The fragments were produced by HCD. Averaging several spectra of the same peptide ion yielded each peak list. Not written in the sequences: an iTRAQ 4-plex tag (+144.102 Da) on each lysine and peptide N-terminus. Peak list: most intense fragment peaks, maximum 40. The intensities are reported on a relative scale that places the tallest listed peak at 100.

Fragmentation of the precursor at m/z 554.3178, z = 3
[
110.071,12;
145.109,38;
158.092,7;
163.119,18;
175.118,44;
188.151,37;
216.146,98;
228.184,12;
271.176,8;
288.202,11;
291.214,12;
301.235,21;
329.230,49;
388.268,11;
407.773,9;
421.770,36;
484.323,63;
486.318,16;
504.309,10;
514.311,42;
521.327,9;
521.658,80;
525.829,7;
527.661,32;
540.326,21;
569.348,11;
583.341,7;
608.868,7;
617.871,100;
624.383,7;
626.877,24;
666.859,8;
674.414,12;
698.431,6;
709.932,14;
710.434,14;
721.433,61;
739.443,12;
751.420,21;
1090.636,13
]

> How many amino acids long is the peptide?
A total of 13 residues.

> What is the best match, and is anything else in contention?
{"AIPSGKPAS(ph)PVLR": "very high"}

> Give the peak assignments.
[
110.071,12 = none;
145.109,38 = cleaved tag;
158.092,7 = y1-NH3;
163.119,18 = none;
175.118,44 = y1;
188.151,37 = a1;
216.146,98 = b1;
228.184,12 = none;
271.176,8 = y2-NH3;
288.202,11 = y2;
291.214,12 = none;
301.235,21 = a2;
329.230,49 = b2;
388.268,11 = none;
407.773,9 = none;
421.770,36 = b6++;
484.323,63 = y4;
486.318,16 = none;
504.309,10 = none;
514.311,42 = int. PSGK;
521.327,9 = none;
521.658,80 = p-H3PO4+++;
525.829,7 = y9-H3PO4++;
527.661,32 = none;
540.326,21 = b9-H3PO4++;
569.348,11 = y10-H3PO4++;
583.341,7 = none;
608.868,7 = none;
617.871,100 = y11-H3PO4++;
624.383,7 = y6-H3PO4;
626.877,24 = none;
666.859,8 = y11++;
674.414,12 = y12-H3PO4++;
698.431,6 = none;
709.932,14 = none;
710.434,14 = none;
721.433,61 = y7-H3PO4;
739.443,12 = none;
751.420,21 = none;
1090.636,13 = none
]

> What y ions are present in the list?
y1, y2, y4 and y11.